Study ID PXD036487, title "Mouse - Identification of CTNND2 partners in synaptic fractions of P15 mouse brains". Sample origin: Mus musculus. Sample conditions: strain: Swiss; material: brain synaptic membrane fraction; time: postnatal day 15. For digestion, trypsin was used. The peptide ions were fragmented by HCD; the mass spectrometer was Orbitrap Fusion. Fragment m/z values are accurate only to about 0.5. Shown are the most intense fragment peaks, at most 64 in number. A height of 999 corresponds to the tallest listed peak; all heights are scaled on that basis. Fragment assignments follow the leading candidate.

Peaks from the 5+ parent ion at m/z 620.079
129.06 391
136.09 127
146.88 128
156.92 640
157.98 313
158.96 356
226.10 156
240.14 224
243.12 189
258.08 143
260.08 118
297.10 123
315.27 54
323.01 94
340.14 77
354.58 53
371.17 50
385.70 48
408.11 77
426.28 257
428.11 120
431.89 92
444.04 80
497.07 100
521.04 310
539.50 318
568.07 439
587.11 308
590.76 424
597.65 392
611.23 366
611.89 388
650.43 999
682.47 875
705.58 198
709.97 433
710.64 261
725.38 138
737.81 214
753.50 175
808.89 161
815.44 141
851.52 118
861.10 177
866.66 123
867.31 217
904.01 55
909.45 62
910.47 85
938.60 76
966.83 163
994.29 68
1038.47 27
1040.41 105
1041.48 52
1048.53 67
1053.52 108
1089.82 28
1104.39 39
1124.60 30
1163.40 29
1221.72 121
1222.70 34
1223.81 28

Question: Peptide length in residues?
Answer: Its length is 31 residues.

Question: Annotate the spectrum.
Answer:
* 146.88 = y1
* 851.52 = y7
* 426.28 = y7++
* 1053.52 = y9
* 1124.60 = y10
* 1221.72 = y11
* 611.23 = y11++
* 867.31 = y16++
* 597.65 = y17+++
* 909.45 = y28+++
* 243.12 = b2
* 371.17 = b3
* 428.11 = b4
* 568.07 = b12++
* 938.60 = b20++
* 129.06 = y1-H2O
* 258.08 = y2-H2O
* 136.09 = imm Y
* 1222.70 = y11 13C

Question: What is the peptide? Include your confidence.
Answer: (ac)-AEQGAGGDGHRGGDGATHSDPASDGYKVQEK
Match confidence: high, 99%

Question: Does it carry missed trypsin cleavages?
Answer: 2, located after R11 and K27.

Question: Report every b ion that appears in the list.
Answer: b2, b3, b4, b12 and b20.